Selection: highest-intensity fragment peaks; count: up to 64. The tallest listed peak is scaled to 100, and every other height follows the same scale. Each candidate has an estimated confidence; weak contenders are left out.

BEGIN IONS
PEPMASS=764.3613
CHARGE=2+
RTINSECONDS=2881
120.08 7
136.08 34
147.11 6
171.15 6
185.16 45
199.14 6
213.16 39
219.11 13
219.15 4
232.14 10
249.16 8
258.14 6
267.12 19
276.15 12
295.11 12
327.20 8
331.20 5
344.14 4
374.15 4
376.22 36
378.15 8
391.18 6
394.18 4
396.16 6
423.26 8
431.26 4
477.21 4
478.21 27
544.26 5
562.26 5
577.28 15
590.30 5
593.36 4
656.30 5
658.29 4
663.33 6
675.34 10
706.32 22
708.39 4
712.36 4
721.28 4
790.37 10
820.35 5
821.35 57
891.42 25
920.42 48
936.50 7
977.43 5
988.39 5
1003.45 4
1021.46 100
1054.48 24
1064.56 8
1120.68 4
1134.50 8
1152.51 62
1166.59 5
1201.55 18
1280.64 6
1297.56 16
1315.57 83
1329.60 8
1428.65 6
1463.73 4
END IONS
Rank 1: VLYMTVDEVSDEK - good
PTMs: none | Monoisotopic mass: 1526.7174 Da | Precursor error: -6.1 ppm | Cleavages seen: 12 of 12 | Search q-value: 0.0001
Fragment matches:
  136.08 immonium Y
  147.11 y1
  185.16 a2
  213.16 b2
  258.14 y2-H2O
  267.12 internal-YM-CO
  276.15 y2
  295.11 internal-YM
  344.14 internal-VDE
  374.15 y3-NH3
  376.22 b3
  378.15 internal-YMT-H2O
  391.18 y3
  396.16 internal-YMT
  478.21 y4
  577.28 y5
  590.30 b5-H2O
  658.29 y11^2
  706.32 y6
  821.35 y7
  920.42 y8
  1003.45 y9-H2O
  1021.46 y9
  1134.50 y10-H2O
  1152.51 y10
  1297.56 y11-H2O
  1315.57 y11
  1428.65 y12

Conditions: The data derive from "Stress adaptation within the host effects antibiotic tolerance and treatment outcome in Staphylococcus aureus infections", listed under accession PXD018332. Sample from Staphylococcus aureus. Recorded for this sample: extract: insoluble protein fraction, trypsin digest. Proteolysis was carried out with trypsin. Analysis was carried out on Q Exactive.